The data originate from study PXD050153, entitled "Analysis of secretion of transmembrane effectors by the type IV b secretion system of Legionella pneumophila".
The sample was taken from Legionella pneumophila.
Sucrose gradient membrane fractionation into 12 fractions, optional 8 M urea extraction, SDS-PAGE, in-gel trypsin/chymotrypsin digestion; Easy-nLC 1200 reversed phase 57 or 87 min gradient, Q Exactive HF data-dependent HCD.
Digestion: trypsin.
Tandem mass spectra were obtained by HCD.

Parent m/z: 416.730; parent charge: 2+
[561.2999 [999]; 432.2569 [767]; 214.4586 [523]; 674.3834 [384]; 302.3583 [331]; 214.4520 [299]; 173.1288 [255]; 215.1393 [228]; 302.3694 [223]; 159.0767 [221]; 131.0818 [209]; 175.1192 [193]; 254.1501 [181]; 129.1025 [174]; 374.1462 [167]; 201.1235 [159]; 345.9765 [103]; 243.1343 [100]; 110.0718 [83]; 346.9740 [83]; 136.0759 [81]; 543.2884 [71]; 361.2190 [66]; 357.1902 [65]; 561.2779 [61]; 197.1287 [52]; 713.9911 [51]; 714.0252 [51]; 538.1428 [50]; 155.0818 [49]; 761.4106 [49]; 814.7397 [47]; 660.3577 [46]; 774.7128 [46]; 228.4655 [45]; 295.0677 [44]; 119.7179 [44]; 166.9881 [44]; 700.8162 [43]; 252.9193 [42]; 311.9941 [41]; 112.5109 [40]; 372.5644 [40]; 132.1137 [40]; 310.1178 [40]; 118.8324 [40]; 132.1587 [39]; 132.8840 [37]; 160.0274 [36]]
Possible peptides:
- ASLEASVR | 99%
Elemental formula: C34H61N11O13
Bond coverage: 6 of 7
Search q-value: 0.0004
Peak annotations: 131.0818 -> a2, 159.0767 -> b2, 173.1288 -> SL-CO internal, 175.1192 -> y1, 201.1235 -> SL internal, 215.1393 -> LE-CO internal, 243.1343 -> LE internal, 254.1501 -> b3-H2O, 361.2190 -> y3, 432.2569 -> y4, 543.2884 -> y5-H2O, 561.2999 -> y5, 674.3834 -> y6, 761.4106 -> y7